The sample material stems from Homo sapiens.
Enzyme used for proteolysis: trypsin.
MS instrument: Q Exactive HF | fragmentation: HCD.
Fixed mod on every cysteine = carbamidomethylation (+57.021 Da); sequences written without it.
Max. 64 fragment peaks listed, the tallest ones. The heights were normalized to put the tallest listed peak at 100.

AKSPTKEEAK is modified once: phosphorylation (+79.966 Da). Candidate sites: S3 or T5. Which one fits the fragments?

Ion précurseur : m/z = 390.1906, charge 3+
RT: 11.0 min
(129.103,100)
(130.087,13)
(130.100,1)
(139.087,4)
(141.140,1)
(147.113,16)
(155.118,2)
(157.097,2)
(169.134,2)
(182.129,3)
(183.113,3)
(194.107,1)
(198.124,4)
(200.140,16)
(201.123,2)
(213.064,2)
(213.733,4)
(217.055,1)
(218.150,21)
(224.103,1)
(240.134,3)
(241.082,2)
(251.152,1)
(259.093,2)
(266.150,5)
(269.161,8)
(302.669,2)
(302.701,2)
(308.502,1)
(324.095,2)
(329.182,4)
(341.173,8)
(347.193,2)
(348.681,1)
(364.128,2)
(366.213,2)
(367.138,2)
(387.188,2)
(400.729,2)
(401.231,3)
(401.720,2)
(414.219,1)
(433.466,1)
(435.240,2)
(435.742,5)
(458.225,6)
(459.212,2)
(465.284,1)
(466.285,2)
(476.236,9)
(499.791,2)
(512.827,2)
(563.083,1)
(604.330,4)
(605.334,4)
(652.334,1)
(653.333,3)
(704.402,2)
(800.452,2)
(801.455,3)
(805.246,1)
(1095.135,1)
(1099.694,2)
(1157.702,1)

The modification resides on S3; written in full, AKS[+79.9663]PTKEEAK. The fragment evidence, b3 at 367.138 and y7++ at 401.720, agrees with S3 but not with T5.

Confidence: confident, 99%
Peak annotations: 129.103: y1-H2O, 130.087: y1-NH3, 147.113: y1, 182.129: b2-H2O, 183.113: b2-NH3, 200.140: b2, 201.123: y2-NH3, 218.150: y2, 269.161: b3-H3PO4, 302.669: y5++, 329.182: y3-H2O, 347.193: y3, 366.213: b4-H3PO4, 367.138: b3, 387.188: internal KEE, 401.720: y7++, 458.225: y4-H2O, 459.212: y4-NH3, 476.236: y4, 604.330: y5